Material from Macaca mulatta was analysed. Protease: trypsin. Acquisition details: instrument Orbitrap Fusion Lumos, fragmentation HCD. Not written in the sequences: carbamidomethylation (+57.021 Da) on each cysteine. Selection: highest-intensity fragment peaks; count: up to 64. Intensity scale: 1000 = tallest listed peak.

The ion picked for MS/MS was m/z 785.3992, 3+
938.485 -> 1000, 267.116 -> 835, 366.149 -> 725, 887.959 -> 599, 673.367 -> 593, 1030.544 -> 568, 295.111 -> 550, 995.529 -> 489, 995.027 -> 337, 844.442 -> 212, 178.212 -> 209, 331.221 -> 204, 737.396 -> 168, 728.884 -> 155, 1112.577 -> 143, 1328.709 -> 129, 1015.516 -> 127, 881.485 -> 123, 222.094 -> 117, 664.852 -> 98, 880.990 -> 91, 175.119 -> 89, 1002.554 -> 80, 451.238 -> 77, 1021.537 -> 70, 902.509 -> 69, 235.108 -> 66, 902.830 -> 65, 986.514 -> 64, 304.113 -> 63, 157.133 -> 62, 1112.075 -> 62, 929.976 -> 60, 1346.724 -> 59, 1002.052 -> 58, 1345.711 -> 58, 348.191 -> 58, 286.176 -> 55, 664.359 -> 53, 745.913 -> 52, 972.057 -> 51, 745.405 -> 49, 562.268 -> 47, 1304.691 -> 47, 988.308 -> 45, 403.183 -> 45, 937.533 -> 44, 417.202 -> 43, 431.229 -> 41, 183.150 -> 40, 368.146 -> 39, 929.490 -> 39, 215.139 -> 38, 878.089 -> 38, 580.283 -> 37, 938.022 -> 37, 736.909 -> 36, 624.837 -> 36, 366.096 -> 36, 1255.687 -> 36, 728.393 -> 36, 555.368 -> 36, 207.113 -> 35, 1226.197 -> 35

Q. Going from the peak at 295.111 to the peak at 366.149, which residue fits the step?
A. The step is 71.038; alanine (A) has residue mass 71.037 and matches it.

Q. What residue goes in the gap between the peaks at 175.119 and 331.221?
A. Between the peaks lies a gap of 156.102, matching arginine (R), for which the residue mass is 156.101.

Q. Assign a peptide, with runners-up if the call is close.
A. MYALTSDVQPPLLSTFSGDRR
Certainty: 99%

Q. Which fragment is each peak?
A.
175.119  y1
207.113  internal-YA-CO
215.139  internal-LT
235.108  internal-YA
267.116  a2
286.176  internal-ALT
295.111  b2
304.113  internal-TSD
331.221  y2
348.191  internal-YAL
366.149  b3
403.183  internal-TSDV
417.202  internal-LTSD
562.268  b5-H2O
580.283  b5
624.837  y11++
664.359  y12-H2O++
664.852  y12-NH3++
673.367  y12++
728.393  y13-H2O++
728.884  y13-NH3++
737.396  y13++
844.442  y15++
887.959  y16++
929.976  y17-NH3++
938.485  y17++
986.514  y18-NH3++
995.027  y18++
995.529  y18++ isotope
1021.537  y19-H2O++
1030.544  y19++
1112.075  y20++
1112.577  y20++ isotope
1328.709  y12-NH3

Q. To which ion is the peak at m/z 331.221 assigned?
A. m/z 331.221 is identified as y2, representing the last 2 residues (RR), charge 1+.

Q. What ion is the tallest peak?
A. You are looking at y17++ at m/z 938.485, which corresponds to the last 17 residues (TSDVQPPLLSTFSGDRR), charge 2+.